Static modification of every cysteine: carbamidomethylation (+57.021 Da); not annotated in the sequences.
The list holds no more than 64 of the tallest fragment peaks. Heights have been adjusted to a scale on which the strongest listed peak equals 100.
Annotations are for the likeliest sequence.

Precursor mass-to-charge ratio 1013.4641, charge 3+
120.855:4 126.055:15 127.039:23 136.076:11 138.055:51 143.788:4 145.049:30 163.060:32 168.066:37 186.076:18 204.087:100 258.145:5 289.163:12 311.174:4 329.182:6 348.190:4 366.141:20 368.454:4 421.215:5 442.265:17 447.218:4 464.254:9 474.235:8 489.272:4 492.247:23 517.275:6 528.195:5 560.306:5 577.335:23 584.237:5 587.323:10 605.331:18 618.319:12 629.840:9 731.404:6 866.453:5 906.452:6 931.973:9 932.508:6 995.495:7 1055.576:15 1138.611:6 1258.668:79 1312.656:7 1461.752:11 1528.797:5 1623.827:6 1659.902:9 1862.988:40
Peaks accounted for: 136.076 imm. Y, 138.055 HexNAc fragment oxonium, 168.066 HexNAc-2H2O oxonium, 186.076 HexNAc-H2O oxonium, 204.087 HexNAc oxonium, 258.145 int SGI, 289.163 y2, 311.174 int NLT-H2O, 329.182 int NLT, 348.190 b3, 366.141 HexHexNAc oxonium, 442.265 int LNLT, 464.254 a5, 474.235 b5-H2O, 492.247 b5, 517.275 y4, 528.195 Hex2HexNAc oxonium, 577.335 a6, 587.323 b6-H2O, 605.331 b6, 618.319 y5, 731.404 y6, 1055.576 y9, 1528.797 y14-H2O, 1659.902 Y0, 1862.988 Y1
Peptide candidates:
1. LAYSGIPLN(+1378.48)LTLDNR: 90%
Chemical formula: C126H208N22O63; Mass error: -1.4 ppm; From protein: Gamma-aminobutyric acid receptor subunit beta-3 (Gabrb3, P63079); Organism: Rattus norvegicus; Measured neutral mass: 3037.370 Da; Order not fixed by the main ion series: L1-Y3, S4-G5, P7-N9, L12-D13, N14-R15

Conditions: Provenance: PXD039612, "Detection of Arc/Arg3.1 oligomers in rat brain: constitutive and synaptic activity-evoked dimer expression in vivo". In terms of species, the sample is from Rattus norvegicus. For digestion, trypsin was used. Instrument = Orbitrap Exploris 480; fragmentation = HCD.